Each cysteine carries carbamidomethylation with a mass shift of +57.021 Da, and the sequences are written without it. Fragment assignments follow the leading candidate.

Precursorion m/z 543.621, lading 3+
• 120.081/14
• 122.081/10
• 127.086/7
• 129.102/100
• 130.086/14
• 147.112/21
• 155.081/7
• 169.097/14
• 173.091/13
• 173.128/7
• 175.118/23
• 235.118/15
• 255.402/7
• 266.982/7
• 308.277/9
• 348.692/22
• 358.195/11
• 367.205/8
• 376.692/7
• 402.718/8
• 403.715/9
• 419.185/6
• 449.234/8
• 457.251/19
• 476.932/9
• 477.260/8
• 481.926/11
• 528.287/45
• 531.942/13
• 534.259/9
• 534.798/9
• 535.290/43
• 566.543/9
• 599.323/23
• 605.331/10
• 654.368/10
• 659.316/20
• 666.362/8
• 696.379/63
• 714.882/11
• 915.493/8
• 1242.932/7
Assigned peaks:
- y1, 175.118
- y4, 457.251
- y5, 528.287
- y6, 599.323
- y7, 696.379
- y7 2+, 348.692
- y12 2+, 666.362
- y13 2+, 714.882
- b6-H2O, 659.316
- a2, 173.091
Peptide: EAPHLEKQPAAGPQR
Est. probability: 99%
Alternative assignments: -
Modifications: none | Explained intensity: 36% | Bond coverage: 7 of 14 | Taxon: Homo sapiens | Observed mass: 1627.841 Da | Order not fixed by the main ion series: E1-A2, H4-Q8, G12-Q14

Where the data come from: Organisms in this study: Homo sapiens and Mus musculus. Digestion enzyme: trypsin. The mass spectrometer was Q Exactive.